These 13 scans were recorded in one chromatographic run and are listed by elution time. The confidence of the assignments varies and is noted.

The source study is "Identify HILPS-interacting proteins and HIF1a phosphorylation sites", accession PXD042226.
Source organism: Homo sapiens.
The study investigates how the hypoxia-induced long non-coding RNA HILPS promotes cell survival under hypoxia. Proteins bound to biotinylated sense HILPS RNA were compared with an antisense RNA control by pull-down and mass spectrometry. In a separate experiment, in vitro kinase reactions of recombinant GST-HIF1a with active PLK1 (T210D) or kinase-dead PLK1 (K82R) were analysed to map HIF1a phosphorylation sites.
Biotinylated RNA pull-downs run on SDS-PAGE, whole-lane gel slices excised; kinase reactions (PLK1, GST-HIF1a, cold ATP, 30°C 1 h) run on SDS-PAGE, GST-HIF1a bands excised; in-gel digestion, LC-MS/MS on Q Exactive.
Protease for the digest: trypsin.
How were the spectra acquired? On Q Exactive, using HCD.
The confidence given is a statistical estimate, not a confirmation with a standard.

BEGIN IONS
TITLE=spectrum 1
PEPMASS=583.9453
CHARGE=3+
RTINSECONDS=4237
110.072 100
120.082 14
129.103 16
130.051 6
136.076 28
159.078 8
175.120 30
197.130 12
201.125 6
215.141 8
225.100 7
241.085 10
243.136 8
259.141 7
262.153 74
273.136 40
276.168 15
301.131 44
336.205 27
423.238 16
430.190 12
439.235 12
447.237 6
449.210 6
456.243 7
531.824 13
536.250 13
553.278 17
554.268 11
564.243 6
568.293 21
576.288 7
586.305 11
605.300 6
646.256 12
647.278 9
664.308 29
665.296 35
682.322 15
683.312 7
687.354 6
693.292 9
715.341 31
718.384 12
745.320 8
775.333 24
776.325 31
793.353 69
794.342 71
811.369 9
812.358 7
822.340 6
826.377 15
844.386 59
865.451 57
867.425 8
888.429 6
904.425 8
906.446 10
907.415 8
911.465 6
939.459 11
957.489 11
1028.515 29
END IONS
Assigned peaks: none
Top hit: unassigned

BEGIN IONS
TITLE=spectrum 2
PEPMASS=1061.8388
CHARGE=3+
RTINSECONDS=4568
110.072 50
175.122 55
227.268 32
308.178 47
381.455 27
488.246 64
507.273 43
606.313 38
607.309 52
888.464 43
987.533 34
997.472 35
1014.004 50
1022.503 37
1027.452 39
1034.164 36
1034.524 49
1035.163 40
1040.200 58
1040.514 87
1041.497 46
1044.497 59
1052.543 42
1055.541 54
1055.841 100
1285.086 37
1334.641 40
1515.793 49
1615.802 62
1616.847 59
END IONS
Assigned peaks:
110.072: immonium H
175.122: y1
488.246: y4
606.313: y11²⁺
888.464: y8
987.533: y9
1014.004: y18-NH3²⁺
1022.503: y18²⁺
1055.841: p-H2O³⁺
1285.086: y22²⁺
1334.641: y23²⁺
Top hit: ETGEVVDC(+57.02)HLSDM(+15.99)LQQ(+0.98)LHSVNASKPSER (0.45); or ETGEVVDC(+57.02)HLSDM(+15.99)LQ(+0.98)QLHSVNASKPSER (0.40); or anything else (0.15)
Species: Homo sapiens

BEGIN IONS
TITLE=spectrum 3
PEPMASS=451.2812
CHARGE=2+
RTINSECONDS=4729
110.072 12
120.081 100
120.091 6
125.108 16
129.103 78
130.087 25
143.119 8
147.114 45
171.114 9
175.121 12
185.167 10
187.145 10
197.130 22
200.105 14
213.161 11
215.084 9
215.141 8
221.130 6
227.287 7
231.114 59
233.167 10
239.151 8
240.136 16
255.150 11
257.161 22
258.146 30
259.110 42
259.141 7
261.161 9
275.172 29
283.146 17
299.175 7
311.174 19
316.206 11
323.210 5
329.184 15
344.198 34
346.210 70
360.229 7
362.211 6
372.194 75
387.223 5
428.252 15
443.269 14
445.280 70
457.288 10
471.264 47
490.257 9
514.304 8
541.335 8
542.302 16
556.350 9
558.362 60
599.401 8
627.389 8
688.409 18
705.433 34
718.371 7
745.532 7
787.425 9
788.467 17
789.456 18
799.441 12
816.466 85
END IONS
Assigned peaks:
120.081: immonium F
129.103: y1-H2O
130.087: y1-NH3
143.119: VA-CO internal
147.114: y1
171.114: VA internal
185.167: LV-CO internal
197.130: b2
200.105: AQ internal
213.161: LV internal
231.114: T(-18.01)F internal
233.167: FL-CO internal
257.161: y2-H2O
258.146: y2-NH3
261.161: FL internal
275.172: y2
299.175: VAQ internal
316.206: a3
329.184: y3-NH3
344.198: b3
346.210: y3
360.229: FLV internal
428.252: y4-NH3
443.269: T(-18.01)FLV internal
445.280: y4
457.288: b4
541.335: y5-NH3
556.350: b5
558.362: y5
627.389: b6
688.409: y6-NH3
705.433: y6
788.467: y7
Top hit: LT(-18.01)FLVAQK (0.90)
PTMs: dehydration on T2 | Formula: C44H72N10O10 | Precursor mass error: +5.1 ppm | Explained intensity: 63% | Species: Homo sapiens

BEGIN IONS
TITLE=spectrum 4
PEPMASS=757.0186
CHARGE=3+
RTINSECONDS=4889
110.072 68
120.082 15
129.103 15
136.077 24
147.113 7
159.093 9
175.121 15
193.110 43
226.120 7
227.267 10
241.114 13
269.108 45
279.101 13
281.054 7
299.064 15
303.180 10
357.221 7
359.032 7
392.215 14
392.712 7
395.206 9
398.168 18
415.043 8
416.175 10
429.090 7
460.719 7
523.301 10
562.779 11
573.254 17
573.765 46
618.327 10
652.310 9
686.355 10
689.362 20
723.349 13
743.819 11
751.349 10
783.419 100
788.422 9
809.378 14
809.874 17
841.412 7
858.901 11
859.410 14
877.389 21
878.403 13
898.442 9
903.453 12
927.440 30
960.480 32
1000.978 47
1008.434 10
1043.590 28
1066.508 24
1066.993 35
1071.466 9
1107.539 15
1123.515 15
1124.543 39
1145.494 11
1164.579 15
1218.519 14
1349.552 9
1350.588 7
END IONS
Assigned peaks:
110.072: immonium H
120.082: immonium F
136.077: immonium Y
159.093: immonium W
175.121: y1
241.114: a2
269.108: b2
392.215: y6²⁺
395.206: y3
398.168: b3-H2O
416.175: b3
523.301: y4
562.779: y9²⁺
573.254: b9²⁺
652.310: b5
686.355: y5
723.349: b6
743.819: b12²⁺
751.349: p-NH3³⁺
783.419: y6
809.378: y13²⁺
809.874: y13²⁺ 13C
858.901: y14²⁺
859.410: y14²⁺ 13C
898.442: y7
927.440: y15²⁺
1000.978: y16²⁺
1066.508: y17²⁺
1107.539: y9-NH3
1124.543: y9
1145.494: b9
Top hit: HMFHVAWVDPEDPYKGYR and a sodium ion in place of a proton (+21.982 Da), position not fixed by the fragments (0.90)
Species: Homo sapiens

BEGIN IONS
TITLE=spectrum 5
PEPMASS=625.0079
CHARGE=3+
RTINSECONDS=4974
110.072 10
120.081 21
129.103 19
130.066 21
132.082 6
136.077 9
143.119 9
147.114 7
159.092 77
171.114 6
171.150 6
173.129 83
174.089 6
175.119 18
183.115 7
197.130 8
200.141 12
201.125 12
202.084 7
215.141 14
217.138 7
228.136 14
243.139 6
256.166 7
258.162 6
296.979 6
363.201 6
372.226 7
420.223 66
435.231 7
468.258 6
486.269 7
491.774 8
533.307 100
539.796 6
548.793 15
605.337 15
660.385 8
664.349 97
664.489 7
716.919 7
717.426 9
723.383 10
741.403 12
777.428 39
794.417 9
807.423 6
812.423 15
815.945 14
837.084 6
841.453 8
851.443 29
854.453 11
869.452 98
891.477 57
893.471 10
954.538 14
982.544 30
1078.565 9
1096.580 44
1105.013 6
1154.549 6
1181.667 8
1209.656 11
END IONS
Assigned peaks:
143.119: GI-CO internal
171.114: GI internal
173.129: IS-CO internal
175.119: y1
183.115: IS-H2O internal
200.141: IN-CO internal
201.125: IS internal
215.141: a2
228.136: IN internal
243.139: b2
258.162: y2-H2O
363.201: y3
420.223: y4
435.231: b9²⁺
468.258: b4-H2O
486.269: b4
491.774: b10²⁺
533.307: y5
539.796: b11-H2O²⁺
548.793: b11²⁺
605.337: b12²⁺
664.349: y6
723.383: b7-H2O
741.403: b7
777.428: y7
794.417: b8-H2O
807.423: y16-NH3²⁺
812.423: b8
815.945: y16²⁺
841.453: a9
851.443: b9-H2O
869.452: b9
891.477: y8
954.538: a10
982.544: b10
1078.565: b11-H2O
1096.580: b11
1181.667: a12
1209.656: b12
Top hit: Q(+0.98)ISRPSAAGINLMIGSTR (0.99)
PTMs: deamidation on Q1 | Formula: C78H137N25O26S | Precursor mass error: +7.0 ppm | Explained intensity: 76% | Species: Homo sapiens

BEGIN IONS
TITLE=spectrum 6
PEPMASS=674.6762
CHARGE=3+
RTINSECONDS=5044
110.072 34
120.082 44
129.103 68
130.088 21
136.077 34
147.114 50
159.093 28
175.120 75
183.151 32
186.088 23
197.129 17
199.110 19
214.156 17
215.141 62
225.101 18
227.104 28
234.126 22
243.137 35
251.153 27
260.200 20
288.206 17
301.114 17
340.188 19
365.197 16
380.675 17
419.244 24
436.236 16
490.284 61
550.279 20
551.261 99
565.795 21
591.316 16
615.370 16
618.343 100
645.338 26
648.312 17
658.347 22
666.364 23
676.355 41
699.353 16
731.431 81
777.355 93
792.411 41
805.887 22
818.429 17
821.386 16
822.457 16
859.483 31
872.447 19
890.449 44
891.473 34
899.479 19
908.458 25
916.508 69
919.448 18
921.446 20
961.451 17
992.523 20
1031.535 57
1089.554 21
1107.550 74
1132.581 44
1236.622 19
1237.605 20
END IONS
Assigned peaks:
110.072: immonium H
175.120: y1
186.088: NA internal
197.129: LT-H2O internal
199.110: PE-CO internal
215.141: LT internal
227.104: PE internal
243.137: EL internal
251.153: b2
288.206: y2
301.114: NAN(+0.98) internal
340.188: PEL internal
365.197: b3
380.675: b7-NH3²⁺
419.244: y3
436.236: b4
490.284: y4
551.261: b5
618.343: y5
648.312: b6
731.431: y6
777.355: b7
859.483: y7
872.447: b8-H2O
890.449: b8
899.479: y8-NH3
916.508: y8
1031.535: y9
1132.581: y10
Top hit: IHNAN(+0.98)PELTDGQIQAMLR (0.95)
PTMs: deamidation on N5 | Formula: C85H140N26O29S | Precursor mass error: +3.3 ppm | Explained intensity: 56% | Species: Homo sapiens

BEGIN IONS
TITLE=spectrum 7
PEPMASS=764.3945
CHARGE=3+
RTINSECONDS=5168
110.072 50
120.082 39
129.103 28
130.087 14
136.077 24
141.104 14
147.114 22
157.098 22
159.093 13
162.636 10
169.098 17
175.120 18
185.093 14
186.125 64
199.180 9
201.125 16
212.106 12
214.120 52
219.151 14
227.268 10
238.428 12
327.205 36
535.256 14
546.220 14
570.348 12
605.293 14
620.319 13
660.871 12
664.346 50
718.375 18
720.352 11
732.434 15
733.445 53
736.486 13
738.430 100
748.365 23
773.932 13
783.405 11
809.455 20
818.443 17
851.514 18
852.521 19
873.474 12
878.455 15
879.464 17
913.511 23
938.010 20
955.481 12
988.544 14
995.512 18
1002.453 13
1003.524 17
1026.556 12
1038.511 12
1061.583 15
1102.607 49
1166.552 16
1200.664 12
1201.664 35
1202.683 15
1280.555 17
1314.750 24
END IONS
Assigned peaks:
110.072: immonium H
157.098: a2
175.120: y1
185.093: b2
546.220: b5
738.430: y8
773.932: y16²⁺
851.514: y9
852.521: y9 13C
873.474: y18²⁺
1003.524: y20²⁺
1200.664: y13-NH3
Top hit: SPTMEQAVQ(+0.98)TASAHLPAPAAVGR (0.75); or anything else (0.25)

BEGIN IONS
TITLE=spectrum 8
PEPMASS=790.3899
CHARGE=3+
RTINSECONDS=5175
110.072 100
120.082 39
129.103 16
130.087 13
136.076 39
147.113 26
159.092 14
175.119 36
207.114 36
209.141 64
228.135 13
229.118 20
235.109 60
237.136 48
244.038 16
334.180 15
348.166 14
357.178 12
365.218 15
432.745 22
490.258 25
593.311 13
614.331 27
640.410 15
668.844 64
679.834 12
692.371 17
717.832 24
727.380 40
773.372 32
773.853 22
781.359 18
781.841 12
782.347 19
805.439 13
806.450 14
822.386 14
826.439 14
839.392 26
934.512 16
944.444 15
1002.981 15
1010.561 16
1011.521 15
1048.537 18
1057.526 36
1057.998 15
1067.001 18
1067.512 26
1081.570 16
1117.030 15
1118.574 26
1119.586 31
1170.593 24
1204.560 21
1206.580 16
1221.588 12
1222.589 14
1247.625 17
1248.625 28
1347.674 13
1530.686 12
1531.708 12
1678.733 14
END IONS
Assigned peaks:
110.072: immonium H
120.082: immonium F
136.076: immonium Y
175.119: y1
209.141: a2
237.136: b2
348.166: b3-H2O
357.178: EVQ internal
593.311: b5
679.834: y11²⁺
692.371: b6
727.380: y5
826.439: y6
839.392: y14²⁺
944.444: y16-NH3²⁺
1011.521: y8
1057.998: y18-H2O²⁺
1067.001: y18²⁺
1204.560: y10-NH3
1221.588: y10
1222.589: y10 13C
1530.686: y13
Top hit: HVEVQVFGDHH(+15.99)GNAVYLFER (0.65); or HVEVQVFGDH(+15.99)HGNAVYLFER (0.05); or anything else (0.30)

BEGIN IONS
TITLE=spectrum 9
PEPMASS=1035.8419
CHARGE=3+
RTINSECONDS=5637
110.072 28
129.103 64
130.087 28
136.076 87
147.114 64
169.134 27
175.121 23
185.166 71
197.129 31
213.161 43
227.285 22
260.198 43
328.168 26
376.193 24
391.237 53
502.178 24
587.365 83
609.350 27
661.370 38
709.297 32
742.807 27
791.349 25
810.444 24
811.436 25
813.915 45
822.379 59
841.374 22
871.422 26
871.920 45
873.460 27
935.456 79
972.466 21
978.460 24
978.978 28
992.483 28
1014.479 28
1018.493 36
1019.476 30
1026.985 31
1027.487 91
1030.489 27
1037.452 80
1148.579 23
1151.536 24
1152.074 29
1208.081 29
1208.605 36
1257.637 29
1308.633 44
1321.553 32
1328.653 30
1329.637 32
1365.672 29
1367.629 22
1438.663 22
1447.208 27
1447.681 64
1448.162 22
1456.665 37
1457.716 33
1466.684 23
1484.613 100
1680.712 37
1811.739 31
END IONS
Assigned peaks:
110.072: immonium H
136.076: immonium Y
175.121: y1
185.166: a2
213.161: b2
376.193: y3
709.297: y6
822.379: y7
935.456: y8
978.460: y17-H2O²⁺
1027.487: b18-H2O²⁺
1148.579: y10
1151.536: y20²⁺
1208.081: y21²⁺
1308.633: b11-H2O
1365.672: b24²⁺
1438.663: y25-NH3²⁺
1447.208: y25²⁺
1447.681: y13-H2O
1457.716: b26-NH3²⁺
Top hit: VLYDAEISQIH(+57.02)QSVTDTNVILSMDNSR (0.15); or VLYDAE(+57.02)ISQIHQSVTDTNVILSMDNSR (0.10); or VLYDAEISQIHQSVTD(+57.02)TNVILSMDNSR (0.05); or anything else (0.70)

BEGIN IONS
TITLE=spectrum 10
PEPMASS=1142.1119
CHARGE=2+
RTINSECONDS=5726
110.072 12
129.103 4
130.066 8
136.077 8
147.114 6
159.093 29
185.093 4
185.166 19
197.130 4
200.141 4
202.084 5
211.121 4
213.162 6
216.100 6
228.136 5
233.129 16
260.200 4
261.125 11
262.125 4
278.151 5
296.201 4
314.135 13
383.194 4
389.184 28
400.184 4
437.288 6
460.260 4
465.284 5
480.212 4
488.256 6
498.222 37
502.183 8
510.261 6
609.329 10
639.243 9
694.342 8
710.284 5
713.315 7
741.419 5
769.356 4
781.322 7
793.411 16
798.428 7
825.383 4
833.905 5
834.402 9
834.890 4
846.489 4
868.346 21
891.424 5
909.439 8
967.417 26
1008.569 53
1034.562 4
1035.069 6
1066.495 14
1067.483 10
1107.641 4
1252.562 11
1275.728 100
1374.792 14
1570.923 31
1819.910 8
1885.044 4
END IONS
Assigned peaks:
216.100: b2
296.201: PVV internal
314.135: PTD internal
383.194: PSPT internal
400.184: b4
498.222: PSPTD internal
510.261: PTDPV internal
609.329: PTDPVV internal
713.315: b7
741.419: y7
798.428: y8
891.424: b9-H2O
909.439: b9
1008.569: y10
1034.562: y21²⁺
1035.069: y21²⁺ 13C
1107.641: y11
1275.728: y13
1374.792: y14
1570.923: y16
Top hit: (+57.02)-ASPSPTDPVVPAVPIGPPPAGFR (0.40); or anything else (0.60)

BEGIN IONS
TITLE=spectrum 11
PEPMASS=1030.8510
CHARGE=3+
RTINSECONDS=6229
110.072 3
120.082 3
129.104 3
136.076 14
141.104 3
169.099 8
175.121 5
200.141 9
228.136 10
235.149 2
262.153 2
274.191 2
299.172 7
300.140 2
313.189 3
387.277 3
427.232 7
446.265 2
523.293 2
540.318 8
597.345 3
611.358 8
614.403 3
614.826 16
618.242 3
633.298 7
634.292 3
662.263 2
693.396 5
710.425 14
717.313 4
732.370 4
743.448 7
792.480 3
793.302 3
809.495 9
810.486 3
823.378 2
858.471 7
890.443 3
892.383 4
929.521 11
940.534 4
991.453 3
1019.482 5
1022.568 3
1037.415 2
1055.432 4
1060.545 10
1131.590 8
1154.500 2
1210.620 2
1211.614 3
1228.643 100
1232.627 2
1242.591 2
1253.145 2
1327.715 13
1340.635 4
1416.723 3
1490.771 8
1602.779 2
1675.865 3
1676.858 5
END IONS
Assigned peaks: none
Top hit: no reliable match

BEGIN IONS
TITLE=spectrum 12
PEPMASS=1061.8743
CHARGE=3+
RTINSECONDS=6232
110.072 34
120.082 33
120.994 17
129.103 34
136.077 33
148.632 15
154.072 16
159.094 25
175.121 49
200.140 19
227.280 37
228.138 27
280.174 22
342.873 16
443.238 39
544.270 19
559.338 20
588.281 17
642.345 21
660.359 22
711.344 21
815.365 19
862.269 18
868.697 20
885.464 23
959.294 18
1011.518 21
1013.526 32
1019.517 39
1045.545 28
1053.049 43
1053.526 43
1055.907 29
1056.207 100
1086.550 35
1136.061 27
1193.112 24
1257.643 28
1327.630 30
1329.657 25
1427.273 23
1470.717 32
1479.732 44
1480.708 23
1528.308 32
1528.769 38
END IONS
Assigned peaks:
175.121: y1
280.174: y4²⁺
443.238: y7²⁺
544.270: y9²⁺
559.338: y4
885.464: y7
1013.526: y18-NH3²⁺
1056.207: p-NH3³⁺
1086.550: y19²⁺
1136.061: y20²⁺
1470.717: y26-H2O²⁺
1479.732: y26²⁺
Top hit: KPSETQELVQ(+0.98)QVLSLATQDSDNPDLRDR (0.25); or KPSETQELVQQVLSLATQ(+0.98)DSDNPDLRDR (0.25); or KPSETQELVQQ(+0.98)VLSLATQDSDNPDLRDR (0.20); or KPSETQ(+0.98)ELVQQVLSLATQDSDNPDLRDR (0.10); or anything else (0.20)

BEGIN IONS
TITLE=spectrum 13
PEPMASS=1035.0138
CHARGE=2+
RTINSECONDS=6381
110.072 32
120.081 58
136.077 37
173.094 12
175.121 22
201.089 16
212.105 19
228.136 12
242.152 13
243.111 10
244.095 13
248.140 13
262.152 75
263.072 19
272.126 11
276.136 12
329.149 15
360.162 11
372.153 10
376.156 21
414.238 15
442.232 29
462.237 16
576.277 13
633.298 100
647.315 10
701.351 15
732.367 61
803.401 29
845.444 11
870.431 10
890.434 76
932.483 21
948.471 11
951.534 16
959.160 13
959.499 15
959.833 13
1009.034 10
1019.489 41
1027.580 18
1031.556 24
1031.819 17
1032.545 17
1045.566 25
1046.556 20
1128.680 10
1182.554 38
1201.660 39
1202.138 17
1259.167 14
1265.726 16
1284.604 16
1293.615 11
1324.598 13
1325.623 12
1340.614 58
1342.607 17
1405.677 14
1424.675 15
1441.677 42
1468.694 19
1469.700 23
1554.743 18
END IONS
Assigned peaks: none
Top hit: unidentified